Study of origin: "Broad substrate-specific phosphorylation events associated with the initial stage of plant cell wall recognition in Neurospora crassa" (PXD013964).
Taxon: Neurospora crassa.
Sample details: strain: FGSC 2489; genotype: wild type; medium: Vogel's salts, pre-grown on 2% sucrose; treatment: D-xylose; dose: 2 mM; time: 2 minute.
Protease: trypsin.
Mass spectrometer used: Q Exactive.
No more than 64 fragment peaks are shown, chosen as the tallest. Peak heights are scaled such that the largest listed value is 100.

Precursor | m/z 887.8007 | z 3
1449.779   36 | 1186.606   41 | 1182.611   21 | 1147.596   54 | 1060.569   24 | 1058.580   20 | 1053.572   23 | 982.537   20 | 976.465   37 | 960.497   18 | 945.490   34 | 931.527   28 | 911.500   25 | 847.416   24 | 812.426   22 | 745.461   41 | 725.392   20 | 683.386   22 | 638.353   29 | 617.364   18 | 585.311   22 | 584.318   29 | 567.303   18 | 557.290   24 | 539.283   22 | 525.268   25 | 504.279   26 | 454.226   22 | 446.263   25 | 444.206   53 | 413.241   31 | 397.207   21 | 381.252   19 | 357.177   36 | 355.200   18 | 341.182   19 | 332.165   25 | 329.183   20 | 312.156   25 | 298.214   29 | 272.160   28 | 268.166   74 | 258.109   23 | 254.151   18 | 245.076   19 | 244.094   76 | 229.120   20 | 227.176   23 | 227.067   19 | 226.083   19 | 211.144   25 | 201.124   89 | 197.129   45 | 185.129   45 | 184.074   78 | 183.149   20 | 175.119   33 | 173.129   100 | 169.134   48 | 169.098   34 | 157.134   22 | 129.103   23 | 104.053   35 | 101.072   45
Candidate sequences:
  AADPVALATSIAMPAVEAAVEVAQTHK, probability 0.90
Molecular formula: C116H193N31O38S | Monoisotopic mass: 2660.3844 Da | Precursor mass error: -1.5 ppm | Intensity explained: 22% | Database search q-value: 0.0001 | Residues whose order the peaks leave open: A1-D3, P4-V5, A8-M13, P14-V16, A23-K27
Peak annotations:
imm Q 101.07
y14 1449.78
imm M 104.05
y5 584.32
b7 638.35
y8 911.50
b6 525.27
y21-NH3++ 1060.57
b3 258.11
y10 1053.57
y1-H2O 129.10
b5 454.23
y6 683.39
y7 812.43
y11 1182.61
y14++ 725.39
y9 982.54